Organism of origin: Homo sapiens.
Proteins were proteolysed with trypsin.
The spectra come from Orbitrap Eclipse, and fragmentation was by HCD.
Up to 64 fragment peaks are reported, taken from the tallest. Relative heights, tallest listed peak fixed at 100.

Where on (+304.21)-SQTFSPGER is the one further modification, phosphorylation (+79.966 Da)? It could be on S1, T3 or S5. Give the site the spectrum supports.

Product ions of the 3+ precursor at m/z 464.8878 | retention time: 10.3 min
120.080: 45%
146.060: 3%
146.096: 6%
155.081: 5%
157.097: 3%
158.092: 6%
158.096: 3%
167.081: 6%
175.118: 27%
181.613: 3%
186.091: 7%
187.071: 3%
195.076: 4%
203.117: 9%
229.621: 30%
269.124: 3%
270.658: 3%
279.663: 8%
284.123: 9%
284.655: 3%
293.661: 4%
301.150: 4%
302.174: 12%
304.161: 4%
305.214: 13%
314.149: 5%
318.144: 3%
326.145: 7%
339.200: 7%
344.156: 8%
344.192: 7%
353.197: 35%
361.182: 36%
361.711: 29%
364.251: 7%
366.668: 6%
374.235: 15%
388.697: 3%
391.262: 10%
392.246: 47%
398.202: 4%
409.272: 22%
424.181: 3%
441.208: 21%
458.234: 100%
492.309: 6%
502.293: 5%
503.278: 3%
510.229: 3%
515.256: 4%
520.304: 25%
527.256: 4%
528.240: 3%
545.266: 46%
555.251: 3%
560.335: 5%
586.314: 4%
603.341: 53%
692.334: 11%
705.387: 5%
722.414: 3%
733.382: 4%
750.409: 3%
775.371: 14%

b1 at 392.246 and b2 at 520.304: consistent with T3, not with S1. When tested against y5 at 545.266 and y6 at 692.334, the placement at T3 holds and the placement at S5 does not. The modification is on T3: (+304.21)-SQT(+79.97)FSPGER.

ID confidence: very high
Fragment matches: imm F (120.080), int(PG) (155.081), y1-NH3 (158.092), y1 (175.118), int(GE) (187.071), y4²⁺ (229.621), int(PGE) (284.123), y2 (304.161), cleaved tag (305.214), y3-NH3 (344.156), y3 (361.182), a1 (364.251), b1 (392.246), y4-NH3 (441.208), y4 (458.234), a2 (492.309), b2-H2O (502.293), b2-NH3 (503.278), b2 (520.304), y5-H2O (527.256), y5-NH3 (528.240), y5 (545.266), b3-H3PO4 (603.341), y6 (692.334), b4-H3PO4 (750.409), y7-H3PO4 (775.371)